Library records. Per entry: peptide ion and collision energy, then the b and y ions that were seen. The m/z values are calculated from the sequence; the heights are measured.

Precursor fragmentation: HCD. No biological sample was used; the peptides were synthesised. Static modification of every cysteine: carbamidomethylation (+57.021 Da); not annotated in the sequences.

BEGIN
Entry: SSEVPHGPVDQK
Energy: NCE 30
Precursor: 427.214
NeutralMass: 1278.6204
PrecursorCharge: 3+
| n | Ion m/z | RelativeIntensity | Ion |
| ----- | ----- | ----- | ----- |
| 1 | 147.113 | 39 | y1 |
| 2 | 175.071 | 34 | b2 |
| 3 | 275.171 | 39 | y2 |
| 4 | 390.198 | 10 | y3 |
| 5 | 390.704 | 47 | y7^2 |
| 6 | 439.230 | 100 | y8^2 |
| 7 | 488.764 | 24 | y9^2 |
| 8 | 489.267 | 9 | y4 |
| 9 | 553.285 | 11 | y10^2 |
| 10 | 586.320 | 15 | y5 |
| 11 | 596.801 | 15 | y11^2 |
| 12 | 643.341 | 60 | y6 |
| 13 | 780.400 | 18 | y7 |
| 14 | 877.453 | 37 | y8 |
END

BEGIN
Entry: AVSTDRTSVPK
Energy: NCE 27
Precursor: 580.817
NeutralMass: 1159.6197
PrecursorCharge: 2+
| n | Ion m/z | RelativeIntensity | Ion |
| ----- | ----- | ----- | ----- |
| 1 | 147.113 | 4 | y1 |
| 2 | 171.113 | 9 | b2 |
| 3 | 244.166 | 100 | y2 |
| 4 | 258.145 | 2 | b3 |
| 5 | 343.234 | 2 | y3 |
| 6 | 344.211 | 1 | y6^2 |
| 7 | 409.704 | 1 | b8^2 |
| 8 | 430.266 | 1 | y4 |
| 9 | 452.248 | 1 | y8^2 |
| 10 | 459.238 | 1 | b9^2 |
| 11 | 474.219 | 3 | b5 |
| 12 | 495.764 | 16 | y9^2 |
| 13 | 507.764 | 2 | b10^2 |
| 14 | 531.314 | 1 | y5 |
| 15 | 545.299 | 5 | y10^2 |
| 16 | 630.321 | 1 | b6 |
| 17 | 687.415 | 6 | y6 |
| 18 | 731.368 | 1 | b7 |
| 19 | 802.442 | 2 | y7 |
| 20 | 818.400 | 6 | b8 |
| 21 | 903.489 | 3 | y8 |
| 22 | 917.469 | 94 | b9 |
| 23 | 990.521 | 17 | y9 |
END

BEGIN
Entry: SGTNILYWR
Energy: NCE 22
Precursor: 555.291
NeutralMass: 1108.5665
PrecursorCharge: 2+
| n | Ion m/z | RelativeIntensity | Ion |
| ----- | ----- | ----- | ----- |
| 1 | 145.061 | 3 | b2 |
| 2 | 175.119 | 8 | y1 |
| 3 | 246.108 | 10 | b3 |
| 4 | 360.151 | 12 | b4 |
| 5 | 361.198 | 22 | y2 |
| 6 | 375.719 | 1 | y5^2 |
| 7 | 432.740 | 2 | y6^2 |
| 8 | 473.235 | 32 | b5 |
| 9 | 483.264 | 12 | y7^2 |
| 10 | 511.775 | 1 | y8^2 |
| 11 | 524.262 | 67 | y3 |
| 12 | 586.320 | 12 | b6 |
| 13 | 637.346 | 100 | y4 |
| 14 | 749.383 | 4 | b7 |
| 15 | 750.430 | 19 | y5 |
| 16 | 864.473 | 16 | y6 |
| 17 | 935.462 | 1 | b8 |
| 18 | 965.520 | 2 | y7 |
| 19 | 1022.542 | 1 | y8 |
END

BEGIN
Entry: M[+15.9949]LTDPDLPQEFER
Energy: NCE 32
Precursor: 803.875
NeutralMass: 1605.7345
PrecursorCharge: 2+
| n | Ion m/z | RelativeIntensity | Ion |
| ----- | ----- | ----- | ----- |
| 1 | 175.119 | 17 | y1 |
| 2 | 261.127 | 34 | b2 |
| 3 | 362.174 | 8 | b3 |
| 4 | 477.201 | 10 | b4 |
| 5 | 565.777 | 7 | y9^2 |
| 6 | 805.384 | 48 | y6 |
| 7 | 918.468 | 44 | y7 |
| 8 | 1033.495 | 9 | y8 |
| 9 | 1130.548 | 100 | y9 |
| 10 | 1245.575 | 25 | y10 |
| 11 | 1346.622 | 16 | y11 |
END

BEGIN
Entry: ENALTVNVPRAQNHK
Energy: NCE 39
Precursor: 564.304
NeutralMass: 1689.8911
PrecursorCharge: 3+
| n | Ion m/z | RelativeIntensity | Ion |
| ----- | ----- | ----- | ----- |
| 1 | 147.113 | 31 | y1 |
| 2 | 244.093 | 57 | b2 |
| 3 | 284.172 | 26 | y2 |
| 4 | 315.130 | 32 | b3 |
| 5 | 398.215 | 8 | y3 |
| 6 | 425.736 | 19 | y7^2 |
| 7 | 475.270 | 9 | y8^2 |
| 8 | 529.262 | 7 | b5 |
| 9 | 532.291 | 27 | y9^2 |
| 10 | 581.826 | 45 | y10^2 |
| 11 | 597.310 | 7 | y5 |
| 12 | 628.330 | 3 | b6 |
| 13 | 632.349 | 100 | y11^2 |
| 14 | 688.891 | 22 | y12^2 |
| 15 | 724.410 | 9 | y13^2 |
| 16 | 753.411 | 5 | y6 |
| 17 | 850.464 | 88 | y7 |
| 18 | 949.533 | 13 | y8 |
| 19 | 1063.576 | 41 | y9 |
| 20 | 1162.644 | 9 | y10 |
| 21 | 1263.692 | 6 | y11 |
END

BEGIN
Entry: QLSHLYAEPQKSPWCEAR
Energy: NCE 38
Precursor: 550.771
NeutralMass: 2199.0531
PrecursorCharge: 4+
| n | Ion m/z | RelativeIntensity | Ion |
| ----- | ----- | ----- | ----- |
| 1 | 175.119 | 69 | y1 |
| 2 | 242.150 | 11 | b2 |
| 3 | 246.156 | 40 | y2 |
| 4 | 375.199 | 22 | y3 |
| 5 | 409.684 | 13 | y6^2 |
| 6 | 466.241 | 8 | b4 |
| 7 | 535.229 | 58 | y4 |
| 8 | 579.325 | 14 | b5 |
| 9 | 629.803 | 39 | y10^2 |
| 10 | 721.309 | 32 | y5 |
| 11 | 742.388 | 9 | b6 |
| 12 | 813.425 | 9 | b7 |
| 13 | 818.361 | 100 | y6 |
| 14 | 905.393 | 69 | y7 |
| 15 | 942.468 | 10 | b8 |
| 16 | 1033.488 | 36 | y8 |
END

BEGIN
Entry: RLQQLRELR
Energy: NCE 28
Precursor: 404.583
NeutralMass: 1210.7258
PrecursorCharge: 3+
| n | Ion m/z | RelativeIntensity | Ion |
| ----- | ----- | ----- | ----- |
| 1 | 175.119 | 28 | y1 |
| 2 | 199.629 | 3 | b3^2 |
| 3 | 263.658 | 5 | b4^2 |
| 4 | 270.192 | 17 | b2 |
| 5 | 287.177 | 1 | y4^2 |
| 6 | 288.203 | 79 | y2 |
| 7 | 320.200 | 1 | b5^2 |
| 8 | 343.719 | 3 | y5^2 |
| 9 | 398.251 | 58 | b3 |
| 10 | 407.748 | 4 | y6^2 |
| 11 | 417.246 | 32 | y3 |
| 12 | 462.772 | 100 | b7^2 |
| 13 | 471.778 | 27 | y7^2 |
| 14 | 519.314 | 32 | b8^2 |
| 15 | 526.310 | 29 | b4 |
| 16 | 528.320 | 88 | y8^2 |
| 17 | 639.394 | 4 | b5 |
END

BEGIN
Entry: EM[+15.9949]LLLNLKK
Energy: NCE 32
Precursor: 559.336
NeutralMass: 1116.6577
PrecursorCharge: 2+
| n | Ion m/z | RelativeIntensity | Ion |
| ----- | ----- | ----- | ----- |
| 1 | 147.113 | 31 | y1 |
| 2 | 275.208 | 28 | y2 |
| 3 | 277.085 | 39 | b2 |
| 4 | 364.755 | 4 | y6^2 |
| 5 | 388.292 | 16 | y3 |
| 6 | 390.169 | 20 | b3 |
| 7 | 421.297 | 7 | y7^2 |
| 8 | 494.815 | 10 | y8^2 |
| 9 | 502.335 | 48 | y4 |
| 10 | 503.253 | 5 | b4 |
| 11 | 615.419 | 100 | y5 |
| 12 | 728.503 | 68 | y6 |
| 13 | 730.380 | 2 | b6 |
| 14 | 841.587 | 79 | y7 |
| 15 | 843.464 | 2 | b7 |
| 16 | 971.559 | 2 | b8 |
END

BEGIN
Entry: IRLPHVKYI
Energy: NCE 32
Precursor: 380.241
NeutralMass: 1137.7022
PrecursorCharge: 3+
| n | Ion m/z | RelativeIntensity | Ion |
| ----- | ----- | ----- | ----- |
| 1 | 132.102 | 38 | y1 |
| 2 | 192.142 | 4 | b3^2 |
| 3 | 270.192 | 33 | b2 |
| 4 | 295.165 | 14 | y2 |
| 5 | 309.198 | 93 | b5^2 |
| 6 | 358.732 | 15 | b6^2 |
| 7 | 383.277 | 49 | b3 |
| 8 | 422.779 | 35 | b7^2 |
| 9 | 480.329 | 23 | b4 |
| 10 | 504.311 | 24 | b8^2 |
| 11 | 513.316 | 34 | y8^2 |
| 12 | 617.388 | 100 | b5 |
| 13 | 659.388 | 5 | y5 |
| 14 | 716.457 | 45 | b6 |
END

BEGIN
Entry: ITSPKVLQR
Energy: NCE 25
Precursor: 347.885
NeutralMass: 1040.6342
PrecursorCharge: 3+
| n | Ion m/z | RelativeIntensity | Ion |
| ----- | ----- | ----- | ----- |
| 1 | 175.119 | 5 | y1 |
| 2 | 215.139 | 7 | b2 |
| 3 | 303.178 | 5 | y2 |
| 4 | 313.697 | 2 | b6^2 |
| 5 | 322.216 | 11 | y5^2 |
| 6 | 370.742 | 100 | y6^2 |
| 7 | 414.259 | 68 | y7^2 |
| 8 | 416.262 | 18 | y3 |
| 9 | 434.269 | 8 | b8^2 |
| 10 | 464.782 | 80 | y8^2 |
| 11 | 515.330 | 30 | y4 |
| 12 | 626.387 | 2 | b6 |
| 13 | 643.425 | 15 | y5 |
| 14 | 740.478 | 24 | y6 |
END